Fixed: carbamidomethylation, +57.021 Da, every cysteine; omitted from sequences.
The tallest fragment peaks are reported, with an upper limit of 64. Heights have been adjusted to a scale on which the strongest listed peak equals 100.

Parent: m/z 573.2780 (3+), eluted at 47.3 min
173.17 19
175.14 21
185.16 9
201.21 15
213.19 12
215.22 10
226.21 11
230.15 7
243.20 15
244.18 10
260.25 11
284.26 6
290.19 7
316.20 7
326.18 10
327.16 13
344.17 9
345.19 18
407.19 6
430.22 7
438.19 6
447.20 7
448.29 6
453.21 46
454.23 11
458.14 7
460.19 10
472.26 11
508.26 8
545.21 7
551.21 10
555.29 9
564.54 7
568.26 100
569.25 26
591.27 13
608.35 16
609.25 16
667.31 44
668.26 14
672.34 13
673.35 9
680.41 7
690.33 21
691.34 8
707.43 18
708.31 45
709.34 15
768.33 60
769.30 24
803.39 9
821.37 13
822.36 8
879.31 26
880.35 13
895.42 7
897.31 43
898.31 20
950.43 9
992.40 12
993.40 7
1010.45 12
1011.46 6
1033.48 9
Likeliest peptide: DKYTTVLETVDYDR, probable
Mods: none | Calculated mass: 1716.8206 Da | Backbone bonds with an ion: 11 of 13 | Order not fixed by the main ion series: D1-Y3
Identified fragments:
173.17 19 unknown
175.14 21 y1
185.16 9 unknown
201.21 15 unknown
213.19 12 unknown
215.22 10 unknown
226.21 11 unknown
230.15 7 unknown
243.20 15 unknown
244.18 10 unknown
260.25 11 unknown
284.26 6 unknown
290.19 7 y2
316.20 7 unknown
326.18 10 unknown
327.16 13 unknown
344.17 9 unknown
345.19 18 unknown
407.19 6 b3
430.22 7 unknown
438.19 6 unknown
447.20 7 unknown
448.29 6 unknown
453.21 46 y3
454.23 11 y3 M+1
458.14 7 unknown
460.19 10 unknown
472.26 11 unknown
508.26 8 b4
545.21 7 unknown
551.21 10 y4-NH3
555.29 9 y9++
564.54 7 unknown
568.26 100 y4
569.25 26 y4 M+1
591.27 13 b5-H2O
608.35 16 unknown
609.25 16 b5
667.31 44 y5
668.26 14 y5 M+1
672.34 13 unknown
673.35 9 unknown
680.41 7 a6
690.33 21 b6-H2O
691.34 8 unknown
707.43 18 unknown
708.31 45 b6
709.34 15 b6 M+1
768.33 60 y6
769.30 24 y6 M+1
803.39 9 b7-H2O
821.37 13 b7
822.36 8 b7 M+1
879.31 26 unknown
880.35 13 unknown
895.42 7 unknown
897.31 43 y7
898.31 20 y7 M+1
950.43 9 b8
992.40 12 unknown
993.40 7 unknown
1010.45 12 y8
1011.46 6 y8 M+1
1033.48 9 b9-H2O

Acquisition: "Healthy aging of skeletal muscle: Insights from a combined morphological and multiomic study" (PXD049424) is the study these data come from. The sample is from Homo sapiens. Protease: trypsin. The instrument in this experiment was Orbitrap Fusion Lumos; ions were fragmented by HCD. Expect fragment mass errors of up to 0.5 m/z.